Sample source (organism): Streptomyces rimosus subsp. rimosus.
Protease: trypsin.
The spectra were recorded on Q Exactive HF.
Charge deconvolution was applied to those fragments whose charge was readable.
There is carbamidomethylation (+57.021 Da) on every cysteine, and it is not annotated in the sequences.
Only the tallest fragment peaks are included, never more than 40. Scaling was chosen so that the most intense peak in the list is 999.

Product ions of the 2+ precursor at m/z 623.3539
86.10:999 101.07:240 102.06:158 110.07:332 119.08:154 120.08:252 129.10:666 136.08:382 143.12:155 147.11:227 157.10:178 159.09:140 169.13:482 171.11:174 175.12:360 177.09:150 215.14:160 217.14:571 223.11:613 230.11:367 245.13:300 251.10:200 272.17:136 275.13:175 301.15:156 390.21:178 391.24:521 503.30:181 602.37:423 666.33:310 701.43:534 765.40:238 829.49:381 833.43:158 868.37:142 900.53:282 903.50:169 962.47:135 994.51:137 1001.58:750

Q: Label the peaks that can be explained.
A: 175.12 is y1 +R | 390.21 is y3 +SQ | 503.30 is y4 +L | 602.37 is y5 +V | 701.43 is y6 +V | 829.49 is y7 +Q | 900.53 is y8 +A | 1001.58 is y9 +T | 245.13 is b2 +IM | 217.14 is a2 | 301.15 is int(TAQ) | 86.10 is imm. L/I | 101.07 is imm. Q

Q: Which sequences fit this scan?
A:
#1 IMTAQVVLSQR (0.99)

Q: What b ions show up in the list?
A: b2.

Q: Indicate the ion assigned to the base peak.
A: m/z 86.10 corresponds to imm. L/I, i.e. the immonium ion of leucine or isoleucine.